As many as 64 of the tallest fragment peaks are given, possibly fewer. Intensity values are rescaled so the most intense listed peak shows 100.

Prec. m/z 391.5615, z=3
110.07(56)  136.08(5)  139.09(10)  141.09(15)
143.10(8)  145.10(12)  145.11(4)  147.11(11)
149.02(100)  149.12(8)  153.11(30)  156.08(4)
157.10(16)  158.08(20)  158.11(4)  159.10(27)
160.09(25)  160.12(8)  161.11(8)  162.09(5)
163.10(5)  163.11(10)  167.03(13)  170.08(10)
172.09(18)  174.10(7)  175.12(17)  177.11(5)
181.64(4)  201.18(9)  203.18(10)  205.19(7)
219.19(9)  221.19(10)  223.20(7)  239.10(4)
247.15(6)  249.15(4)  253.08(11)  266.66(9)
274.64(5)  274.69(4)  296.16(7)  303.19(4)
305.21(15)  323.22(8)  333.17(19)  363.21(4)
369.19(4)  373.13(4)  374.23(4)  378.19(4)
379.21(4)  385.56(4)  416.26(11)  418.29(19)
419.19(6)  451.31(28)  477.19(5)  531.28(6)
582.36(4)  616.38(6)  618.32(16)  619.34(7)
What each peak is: {"immonium H": 110.07, "b1": 418.29, "y1": 175.12, "y6": 618.32, "cleaved tag": 305.21, "y4": 416.26, "y5": 531.28, "prec-H2O+++": 385.56, "y7-H2O++": 369.19, "y7++": 378.19, "b4++": 379.21}
Likeliest peptide: [iTRAQ8plex]-IHSDVAAR
Probability correct: 98%
PTMs: an iTRAQ 8-plex tag on the N-terminus
Precursor mass error: +0.9 ppm
Intensity explained: 21%
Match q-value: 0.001
Protein match: Putative glucuronokinase 1-like (C7M84_016228, A0A423SNN8)
Position in protein: 499-506
Species: Penaeus vannamei

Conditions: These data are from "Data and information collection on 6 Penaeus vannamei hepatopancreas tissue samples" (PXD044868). The origin of the sample is Penaeus vannamei. The sample: material: hepatopancreas; treatment: white spot syndrome virus infection; time: 12 h post infection. The protease here was trypsin. The data come from Q Exactive HF.